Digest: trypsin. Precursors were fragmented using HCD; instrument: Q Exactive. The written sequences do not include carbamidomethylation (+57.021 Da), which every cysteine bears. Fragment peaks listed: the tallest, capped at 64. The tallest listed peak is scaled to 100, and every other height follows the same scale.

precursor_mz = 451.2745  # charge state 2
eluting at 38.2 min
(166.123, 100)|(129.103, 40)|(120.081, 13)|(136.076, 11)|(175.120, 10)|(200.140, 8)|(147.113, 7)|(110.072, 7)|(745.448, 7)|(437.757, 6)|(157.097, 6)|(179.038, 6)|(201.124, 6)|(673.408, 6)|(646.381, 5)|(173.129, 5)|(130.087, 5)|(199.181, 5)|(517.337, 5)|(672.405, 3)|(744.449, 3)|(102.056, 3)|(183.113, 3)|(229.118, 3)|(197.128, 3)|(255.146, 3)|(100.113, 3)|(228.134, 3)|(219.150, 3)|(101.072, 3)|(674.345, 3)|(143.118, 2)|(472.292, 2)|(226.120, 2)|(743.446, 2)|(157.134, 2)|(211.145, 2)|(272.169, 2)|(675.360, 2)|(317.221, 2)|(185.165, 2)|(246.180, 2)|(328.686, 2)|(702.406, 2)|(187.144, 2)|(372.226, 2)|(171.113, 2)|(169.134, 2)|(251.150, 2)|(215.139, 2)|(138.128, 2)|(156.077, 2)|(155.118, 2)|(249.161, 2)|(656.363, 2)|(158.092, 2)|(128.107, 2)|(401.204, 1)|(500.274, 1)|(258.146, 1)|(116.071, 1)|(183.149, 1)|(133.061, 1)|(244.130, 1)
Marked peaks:
m/z 147.113: y1
m/z 246.180: y2
m/z 317.221: y3
m/z 517.337: y5
m/z 646.381: y6
m/z 745.448: y7
m/z 157.097: b2
m/z 656.363: b7
m/z 130.087: y1-NH3
m/z 129.103: a2
m/z 401.204: internal ESIA
m/z 102.056: immonium E
Possible peptides:
  GVVESIAVK (prob. 0.85)
  anything else (prob. 0.15)
Modified residues: none
Formula: C40H72N10O13
Error: +7.1 ppm
Backbone bonds with an ion: 6 of 8
Precursor neutral mass: 900.534 Da